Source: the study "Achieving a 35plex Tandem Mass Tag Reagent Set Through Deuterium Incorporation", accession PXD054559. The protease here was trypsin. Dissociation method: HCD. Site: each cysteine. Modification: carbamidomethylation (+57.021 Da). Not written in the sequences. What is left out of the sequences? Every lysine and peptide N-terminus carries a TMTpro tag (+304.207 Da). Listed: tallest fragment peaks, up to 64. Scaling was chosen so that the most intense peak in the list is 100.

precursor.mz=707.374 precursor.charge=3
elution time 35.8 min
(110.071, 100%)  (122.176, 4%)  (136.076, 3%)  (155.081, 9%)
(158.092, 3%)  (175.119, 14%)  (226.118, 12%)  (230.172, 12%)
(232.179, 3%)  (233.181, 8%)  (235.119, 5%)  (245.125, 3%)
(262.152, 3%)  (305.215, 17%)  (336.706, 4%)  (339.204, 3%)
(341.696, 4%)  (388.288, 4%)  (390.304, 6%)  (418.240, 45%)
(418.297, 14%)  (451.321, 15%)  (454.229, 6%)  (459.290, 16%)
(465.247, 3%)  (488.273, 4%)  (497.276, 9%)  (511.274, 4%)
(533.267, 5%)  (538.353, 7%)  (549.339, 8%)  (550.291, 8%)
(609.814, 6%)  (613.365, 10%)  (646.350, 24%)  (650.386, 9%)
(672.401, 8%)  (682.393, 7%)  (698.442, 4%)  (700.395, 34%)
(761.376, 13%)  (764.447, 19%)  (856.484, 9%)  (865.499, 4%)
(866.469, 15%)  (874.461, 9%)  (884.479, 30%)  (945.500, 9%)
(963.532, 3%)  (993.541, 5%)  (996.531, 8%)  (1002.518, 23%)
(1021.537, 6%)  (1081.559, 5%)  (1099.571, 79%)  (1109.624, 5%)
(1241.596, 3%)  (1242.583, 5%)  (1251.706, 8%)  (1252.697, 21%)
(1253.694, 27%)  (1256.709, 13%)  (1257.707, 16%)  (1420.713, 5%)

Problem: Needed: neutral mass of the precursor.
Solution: A neutral mass of 2119.100 Da follows from (m/z − 1.00728) × 3.

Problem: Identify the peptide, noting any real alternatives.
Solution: PGPGSPSHPGALDLDGVSR
ID confidence: 0.99

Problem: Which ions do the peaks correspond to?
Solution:
110.071 immonium H
155.081 GP internal
158.092 y1-NH3
175.119 y1
226.118 PGA internal
235.119 HP internal
245.125 y2-NH3
262.152 y2
305.215 whole tag
339.204 PGAL internal
418.240 y4
454.229 PGALD internal
459.290 b2
511.274 b8²⁺
533.267 y5
550.291 y11²⁺
609.814 y12-H2O²⁺
613.365 b4
646.350 y6
672.401 a5
700.395 b5
761.376 y7
856.484 a7
866.469 b7-H2O
874.461 y8
884.479 b7
945.500 y9
993.541 a8
1002.518 y10
1021.537 b8
1081.559 y11-H2O
1099.571 y11
1420.713 y14

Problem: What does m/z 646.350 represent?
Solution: Peak m/z 646.350 -> y6: the last 6 residues (LDGVSR), charge 1+.